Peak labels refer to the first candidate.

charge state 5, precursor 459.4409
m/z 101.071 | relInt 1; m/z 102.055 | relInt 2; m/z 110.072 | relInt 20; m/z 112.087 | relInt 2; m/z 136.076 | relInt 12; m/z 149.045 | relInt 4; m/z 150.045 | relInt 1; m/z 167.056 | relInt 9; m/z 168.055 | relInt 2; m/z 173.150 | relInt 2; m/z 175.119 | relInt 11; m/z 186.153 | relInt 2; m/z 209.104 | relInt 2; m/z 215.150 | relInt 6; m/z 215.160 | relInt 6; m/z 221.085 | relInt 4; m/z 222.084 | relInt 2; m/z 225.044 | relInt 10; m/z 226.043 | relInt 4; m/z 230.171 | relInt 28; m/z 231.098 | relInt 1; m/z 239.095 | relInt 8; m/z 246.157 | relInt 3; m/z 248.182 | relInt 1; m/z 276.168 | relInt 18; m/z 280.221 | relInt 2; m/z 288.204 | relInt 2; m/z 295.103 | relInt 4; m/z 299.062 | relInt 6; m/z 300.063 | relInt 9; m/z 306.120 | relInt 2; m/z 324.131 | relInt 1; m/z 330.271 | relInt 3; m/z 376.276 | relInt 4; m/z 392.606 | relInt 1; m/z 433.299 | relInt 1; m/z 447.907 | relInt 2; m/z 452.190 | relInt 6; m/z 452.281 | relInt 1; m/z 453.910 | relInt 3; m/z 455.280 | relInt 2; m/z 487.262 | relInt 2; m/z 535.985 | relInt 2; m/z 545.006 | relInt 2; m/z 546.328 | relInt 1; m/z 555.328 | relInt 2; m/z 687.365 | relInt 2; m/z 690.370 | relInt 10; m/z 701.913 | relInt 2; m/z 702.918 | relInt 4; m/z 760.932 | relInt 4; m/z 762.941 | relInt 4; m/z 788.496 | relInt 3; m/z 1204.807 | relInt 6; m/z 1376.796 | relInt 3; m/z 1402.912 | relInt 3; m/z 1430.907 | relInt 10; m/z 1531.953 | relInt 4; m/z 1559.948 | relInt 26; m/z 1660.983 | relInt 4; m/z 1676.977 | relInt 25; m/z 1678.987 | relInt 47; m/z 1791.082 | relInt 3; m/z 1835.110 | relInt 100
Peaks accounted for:
- 230.171: tag ion
- 110.072: imm H
- 136.076: imm Y
- 175.119: y1
- 452.190: b4
- 246.157: y2
- 788.496: y5
- 209.104: b2
- 112.087: imm R-NH3
- 102.055: imm E
- 306.120: b3-H2O
- 101.071: imm Q
- 324.131: b3
Peptide call: HADQYK(tmt)EQM(ox)EK(tmt)ANAR (confidence 0.80)
Neutral mass: 2292.168 Da

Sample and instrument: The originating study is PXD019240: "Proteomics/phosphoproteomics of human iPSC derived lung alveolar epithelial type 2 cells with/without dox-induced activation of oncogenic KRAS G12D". The sample comes from Homo sapiens. Experimental condition: strain: iPSC line with NKX2-1 GFP and SFTPC tdTomato reporters; material: iPSC-derived alveolar epithelial type 2 cells; genotype: doxycycline-inducible KRAS G12D in AAVS1; extract: whole proteome; tmt mix: doxycycline vs vehicle. Protease for the digest: trypsin. Instrument used: Q Exactive HF-X. The peak lists were processed by MaxQuant, which moves fragments of known charge to their 1+ m/z.